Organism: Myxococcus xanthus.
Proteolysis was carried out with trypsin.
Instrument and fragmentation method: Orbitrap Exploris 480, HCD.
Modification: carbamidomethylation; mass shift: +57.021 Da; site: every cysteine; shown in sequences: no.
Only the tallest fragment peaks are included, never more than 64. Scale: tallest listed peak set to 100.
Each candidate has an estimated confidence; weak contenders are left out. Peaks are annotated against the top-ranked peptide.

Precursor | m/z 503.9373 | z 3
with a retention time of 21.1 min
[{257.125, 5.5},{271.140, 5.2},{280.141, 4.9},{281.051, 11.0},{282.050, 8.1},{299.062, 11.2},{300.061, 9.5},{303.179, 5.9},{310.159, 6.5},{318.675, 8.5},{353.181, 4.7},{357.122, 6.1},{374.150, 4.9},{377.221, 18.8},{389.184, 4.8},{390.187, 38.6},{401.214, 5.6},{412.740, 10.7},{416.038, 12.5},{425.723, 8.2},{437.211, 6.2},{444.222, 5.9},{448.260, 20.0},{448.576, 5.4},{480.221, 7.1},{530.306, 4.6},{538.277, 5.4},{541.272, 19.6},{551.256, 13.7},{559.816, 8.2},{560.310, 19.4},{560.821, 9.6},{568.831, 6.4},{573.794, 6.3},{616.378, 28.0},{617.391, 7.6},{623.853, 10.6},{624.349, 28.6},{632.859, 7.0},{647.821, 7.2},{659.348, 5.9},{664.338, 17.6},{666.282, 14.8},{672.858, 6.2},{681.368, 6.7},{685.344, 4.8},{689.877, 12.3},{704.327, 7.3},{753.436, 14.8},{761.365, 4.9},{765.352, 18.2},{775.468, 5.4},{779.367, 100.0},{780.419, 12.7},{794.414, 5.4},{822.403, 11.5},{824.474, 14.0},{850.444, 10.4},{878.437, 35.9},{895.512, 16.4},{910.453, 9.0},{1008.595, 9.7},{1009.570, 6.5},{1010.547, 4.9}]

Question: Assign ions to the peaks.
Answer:
- 280.141: internal AAH
- 357.122: b3-NH3
- 374.150: b3
- 377.221: y7(2+)
- 412.740: y8(2+)
- 448.260: y9(2+)
- 568.831: y11(2+)
- 616.378: y6
- 623.853: y12-H2O(2+)
- 624.349: y12-NH3(2+)
- 632.859: y12(2+)
- 681.368: y13-NH3(2+)
- 689.877: y13(2+)
- 753.436: y7
- 824.474: y8
- 895.512: y9
- 1008.595: y10

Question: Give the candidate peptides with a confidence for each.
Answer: {"MNQQLAAHLGSIAR": 0.99}

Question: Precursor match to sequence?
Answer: From the calculated m/z, 503.9367, an error of +1.3 ppm follows.

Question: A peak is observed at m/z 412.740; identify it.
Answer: The peak at m/z 412.740 is y8(2+): the last 8 residues (AHLGSIAR), charge 2+.

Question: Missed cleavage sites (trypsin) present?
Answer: No missed sites.

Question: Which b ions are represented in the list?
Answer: b3.